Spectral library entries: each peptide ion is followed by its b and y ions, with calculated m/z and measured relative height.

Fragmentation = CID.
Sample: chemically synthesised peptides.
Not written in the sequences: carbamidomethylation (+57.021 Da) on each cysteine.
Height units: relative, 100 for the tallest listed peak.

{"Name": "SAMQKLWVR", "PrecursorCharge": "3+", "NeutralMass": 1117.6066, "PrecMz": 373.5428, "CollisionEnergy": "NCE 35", "mz": [137.597, 159.076, 175.119, 230.637, 274.187, 287.179, 290.117, 330.181, 351.227, 415.256, 418.175, 423.221, 460.267, 472.755, 480.776, 516.295, 546.270, 573.351, 659.354, 701.446, 829.504, 845.434], "rel_int": [1, 9, 1, 1, 2, 1, 1, 2, 2, 5, 1, 2, 4, 1, 100, 6, 1, 1, 1, 1, 1, 1], "ann": ["y2²⁺", "b2", "y1", "y3²⁺", "y2", "y4²⁺", "b3", "b6²⁺", "y5²⁺", "y6²⁺", "b4", "b7²⁺", "y3", "b8²⁺", "y7²⁺", "y8²⁺", "b5", "y4", "b6", "y5", "y6", "b7"]}

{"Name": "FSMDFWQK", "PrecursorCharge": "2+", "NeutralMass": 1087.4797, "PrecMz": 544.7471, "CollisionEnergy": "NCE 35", "mz": [235.108, 275.171, 362.177, 366.148, 427.697, 461.251, 471.213, 481.175, 608.319, 628.244, 723.346, 814.323, 854.387, 941.419, 942.381], "rel_int": [31, 3, 1, 1, 14, 14, 3, 13, 22, 5, 46, 4, 100, 26, 20], "ann": ["b2", "y2", "y5²⁺", "b3", "y6²⁺", "y3", "y7²⁺", "b4", "y4", "b5", "y5", "b6", "y6", "y7", "b7"]}

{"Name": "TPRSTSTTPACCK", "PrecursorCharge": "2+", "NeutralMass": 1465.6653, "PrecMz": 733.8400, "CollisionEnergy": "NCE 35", "mz": [307.143, 355.209, 368.659, 467.174, 500.757, 513.223, 538.211, 630.321, 635.264, 683.316, 832.416, 837.359, 924.391, 929.469, 1000.506, 1025.439, 1112.471, 1160.536, 1320.567], "rel_int": [16, 4, 2, 27, 4, 5, 8, 5, 100, 22, 68, 2, 11, 8, 26, 1, 18, 29, 10], "ann": ["y2", "b3", "y6²⁺", "y3", "b10²⁺", "y9²⁺", "y4", "b6", "y5", "y12²⁺", "b8", "y7", "y8", "b9", "b10", "y9", "y10", "b11", "b12"]}

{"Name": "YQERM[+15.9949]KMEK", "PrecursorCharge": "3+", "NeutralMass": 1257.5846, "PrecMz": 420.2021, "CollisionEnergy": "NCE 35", "mz": [147.113, 276.155, 289.140, 292.129, 407.196, 419.717, 426.705, 484.239, 492.225, 548.268, 556.747, 577.273, 682.326, 838.427], "rel_int": [13, 5, 1, 30, 20, 8, 3, 100, 19, 67, 42, 1, 1, 3], "ann": ["y1", "y2", "b4²⁺", "b2", "y3", "y6²⁺", "b6²⁺", "y7²⁺", "b7²⁺", "y8²⁺", "b8²⁺", "b4", "y5", "y6"]}

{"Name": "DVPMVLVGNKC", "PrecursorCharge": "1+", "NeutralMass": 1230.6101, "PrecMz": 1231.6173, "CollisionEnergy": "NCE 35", "mz": [421.186, 443.196, 478.208, 542.264, 577.276, 655.348, 690.360, 754.417, 789.429, 811.438, 920.469, 925.481, 1017.522, 1053.576, 1116.590], "rel_int": [2, 6, 16, 11, 19, 31, 24, 20, 12, 7, 2, 8, 100, 6, 47], "ann": ["y3", "b4", "y4", "b5", "y5", "b6", "y6", "b7", "y7", "b8", "y8", "b9", "y9", "b10", "y10"]}

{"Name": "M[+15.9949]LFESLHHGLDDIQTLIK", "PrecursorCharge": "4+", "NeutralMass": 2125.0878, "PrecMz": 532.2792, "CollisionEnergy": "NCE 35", "mz": [187.144, 237.668, 260.197, 261.127, 301.697, 358.239, 373.281, 394.531, 408.195, 415.753, 418.235, 432.873, 471.215, 473.266, 474.329, 501.616, 506.239, 508.910, 537.238, 551.596, 558.319, 573.641, 585.279, 591.292, 602.387, 622.663, 622.973, 624.270, 626.848, 648.806, 660.358, 660.668, 695.378, 706.319, 715.471, 737.354, 762.861, 795.436, 826.891, 830.498, 859.957, 874.413, 877.414, 933.956, 945.525, 1011.472, 1068.493, 1181.577], "rel_int": [1, 1, 3, 4, 5, 3, 4, 1, 2, 1, 2, 6, 33, 2, 32, 1, 5, 11, 1, 20, 2, 2, 16, 3, 40, 8, 8, 2, 2, 6, 3, 8, 1, 100, 3, 1, 29, 1, 6, 2, 1, 1, 3, 6, 1, 1, 1, 1], "ann": ["y3²⁺", "y4²⁺", "y2", "b2", "y5²⁺", "y6²⁺", "y3", "b10³⁺", "b3", "y7²⁺", "y11³⁺", "b11³⁺", "b12³⁺", "y8²⁺", "y4", "y13³⁺", "b8²⁺", "b13³⁺", "b4", "b14³⁺", "y10²⁺", "y15³⁺", "b15³⁺", "b10²⁺", "y5", "y16³⁺", "b16³⁺", "b5", "y11²⁺", "b11²⁺", "y17³⁺", "b17³⁺", "y12²⁺", "b12²⁺", "y6", "b6", "b13²⁺", "y14²⁺", "b14²⁺", "y7", "y15²⁺", "b7", "b15²⁺", "b16²⁺", "y8", "b8", "b9", "b10"]}

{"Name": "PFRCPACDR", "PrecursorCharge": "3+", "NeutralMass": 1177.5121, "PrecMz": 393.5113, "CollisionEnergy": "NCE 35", "mz": [175.119, 201.118, 225.592, 245.128, 261.110, 281.134, 290.146, 309.637, 329.660, 365.179, 401.230, 445.194, 450.177, 467.703, 502.707, 521.214, 541.237, 561.260, 618.266, 658.313, 729.350, 778.297, 889.381], "rel_int": [9, 1, 1, 9, 1, 8, 3, 5, 4, 20, 1, 3, 30, 36, 12, 6, 100, 5, 6, 1, 1, 1, 1], "ann": ["y1", "b3²⁺", "y3²⁺", "b2", "y4²⁺", "b4²⁺", "y2", "y5²⁺", "b5²⁺", "b6²⁺", "b3", "b7²⁺", "y3", "y7²⁺", "b8²⁺", "y4", "y8²⁺", "b4", "y5", "b5", "b6", "y6", "b7"]}

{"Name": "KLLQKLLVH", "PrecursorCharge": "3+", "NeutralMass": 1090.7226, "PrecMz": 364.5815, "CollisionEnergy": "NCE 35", "mz": [128.076, 156.077, 178.139, 184.618, 241.160, 242.168, 242.186, 255.145, 305.208, 306.216, 355.270, 362.758, 368.229, 369.237, 419.300, 425.779, 468.834, 481.313, 482.321, 483.329, 609.408, 611.424, 724.508, 737.467, 837.592], "rel_int": [1, 65, 1, 1, 49, 8, 8, 20, 9, 2, 16, 1, 19, 7, 3, 45, 29, 39, 100, 57, 7, 12, 1, 3, 1], "ann": ["y2²⁺", "y1", "b3²⁺", "y3²⁺", "y4²⁺", "b4²⁺", "b2", "y2", "y5²⁺", "b5²⁺", "b3", "b6²⁺", "y3", "y6²⁺", "b7²⁺", "y7²⁺", "b8²⁺", "y4", "y8²⁺", "b4", "y5", "b5", "b6", "y6", "b7"]}

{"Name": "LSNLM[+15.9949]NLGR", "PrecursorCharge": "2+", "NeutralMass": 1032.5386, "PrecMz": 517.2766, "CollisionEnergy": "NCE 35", "mz": [175.119, 201.123, 230.137, 232.140, 303.655, 315.166, 345.224, 360.197, 417.219, 428.250, 459.267, 460.735, 575.286, 606.303, 689.329, 719.387, 802.413, 833.430, 859.434, 920.462], "rel_int": [9, 12, 3, 43, 1, 21, 14, 9, 90, 19, 52, 48, 16, 100, 10, 47, 16, 58, 3, 20], "ann": ["y1", "b2", "y4²⁺", "y2", "y5²⁺", "b3", "y3", "y6²⁺", "y7²⁺", "b4", "y4", "y8²⁺", "b5", "y5", "b6", "y6", "b7", "y7", "b8", "y8"]}

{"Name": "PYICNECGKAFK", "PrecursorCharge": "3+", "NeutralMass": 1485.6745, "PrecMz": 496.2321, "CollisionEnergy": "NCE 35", "mz": [147.113, 147.594, 183.113, 247.160, 261.123, 294.181, 355.686, 365.218, 374.207, 420.208, 477.229, 534.238, 550.335, 557.244, 561.739, 597.258, 613.786, 648.281, 670.792, 695.318, 710.365, 777.324, 839.408, 937.354, 953.451, 994.376, 1113.482, 1122.471, 1193.508, 1226.566], "rel_int": [2, 2, 1, 1, 29, 4, 10, 10, 9, 1, 5, 9, 15, 29, 1, 7, 100, 7, 5, 86, 15, 7, 3, 1, 5, 1, 2, 1, 1, 1], "ann": ["y1", "y2²⁺", "y3²⁺", "y4²⁺", "b2", "y2", "y6²⁺", "y3", "b3", "y7²⁺", "y8²⁺", "b4", "y5", "y9²⁺", "b9²⁺", "b10²⁺", "y10²⁺", "b5", "b11²⁺", "y11²⁺", "y6", "b6", "y7", "b7", "y8", "b8", "y9", "b9", "b10", "y10"]}

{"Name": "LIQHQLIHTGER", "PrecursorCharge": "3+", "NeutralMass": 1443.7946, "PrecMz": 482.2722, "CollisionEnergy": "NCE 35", "mz": [175.119, 227.175, 300.148, 304.162, 355.234, 356.690, 361.183, 367.221, 413.233, 423.763, 462.231, 477.262, 492.293, 542.817, 545.791, 571.327, 599.290, 609.821, 620.352, 635.849, 666.363, 712.374, 733.436, 825.458, 846.520, 953.516], "rel_int": [5, 22, 30, 2, 13, 13, 13, 7, 11, 1, 49, 5, 18, 15, 100, 2, 41, 78, 12, 8, 24, 7, 24, 7, 16, 9], "ann": ["y1", "b2", "y5²⁺", "y2", "b3", "y6²⁺", "y3", "b6²⁺", "y7²⁺", "b7²⁺", "y4", "y8²⁺", "b4", "b9²⁺", "y9²⁺", "b10²⁺", "y5", "y10²⁺", "b5", "b11²⁺", "y11²⁺", "y6", "b6", "y7", "b7", "y8"]}